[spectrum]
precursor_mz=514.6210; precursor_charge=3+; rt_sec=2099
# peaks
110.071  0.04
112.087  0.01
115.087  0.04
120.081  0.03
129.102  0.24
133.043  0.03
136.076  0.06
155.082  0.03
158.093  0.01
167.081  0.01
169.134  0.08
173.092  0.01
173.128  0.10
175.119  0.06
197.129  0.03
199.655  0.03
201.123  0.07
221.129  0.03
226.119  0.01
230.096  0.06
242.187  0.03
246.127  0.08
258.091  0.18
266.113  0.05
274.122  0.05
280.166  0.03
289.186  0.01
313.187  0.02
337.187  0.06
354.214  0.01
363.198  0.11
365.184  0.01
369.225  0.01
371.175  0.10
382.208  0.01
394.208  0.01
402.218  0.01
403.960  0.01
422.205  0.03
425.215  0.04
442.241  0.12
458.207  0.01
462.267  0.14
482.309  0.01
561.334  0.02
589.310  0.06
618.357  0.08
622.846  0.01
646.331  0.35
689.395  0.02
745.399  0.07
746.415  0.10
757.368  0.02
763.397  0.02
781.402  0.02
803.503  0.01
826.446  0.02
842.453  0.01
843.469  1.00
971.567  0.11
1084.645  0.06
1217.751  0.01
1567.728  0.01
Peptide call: ISPC[+57.0215]LKPGAGVVTSR, 99%
Error: +1.1 ppm; Intensity explained: 62%; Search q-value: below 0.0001; Protein match: Acetyl-CoA hydrolase (G4V5J1); Protein positions: 415-429; Precursor neutral mass: 1540.841 Da; Order taken from the database: I1-S2, T13-S14
Assignments:
843.469: y9+
258.091: internal PC[+57.0215]
462.267: y4+
971.567: y10+
363.198: y3+
173.128: a2+
371.175: internal PC[+57.0215]L
746.415: y8+
246.127: internal C[+57.0215]L-CO
618.357: y6+
201.123: b2+
230.096: internal PC[+57.0215]-CO
175.119: y1+
1084.645: y11+
274.122: internal C[+57.0215]L
242.187: internal LK
133.043: C(cam) immonium
280.166: b3-H2O+
155.082: internal PG
826.446: y9-NH3+
561.334: y5+
689.395: y7+
402.218: internal C[+57.0215]LK
354.214: internal KPGA
458.207: b4+
622.846: y12++
382.208: internal PGAGV
226.119: internal PGA
112.087: R-NH3 immonium
158.093: y1-NH3+

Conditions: Species: Schistosoma mansoni. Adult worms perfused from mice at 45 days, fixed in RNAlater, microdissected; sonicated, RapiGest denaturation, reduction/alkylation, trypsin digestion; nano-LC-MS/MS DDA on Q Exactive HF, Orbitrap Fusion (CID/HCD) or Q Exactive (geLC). Sample details: material: esophageal fragment; time: adult, 45 days after mouse infection. Digested with trypsin.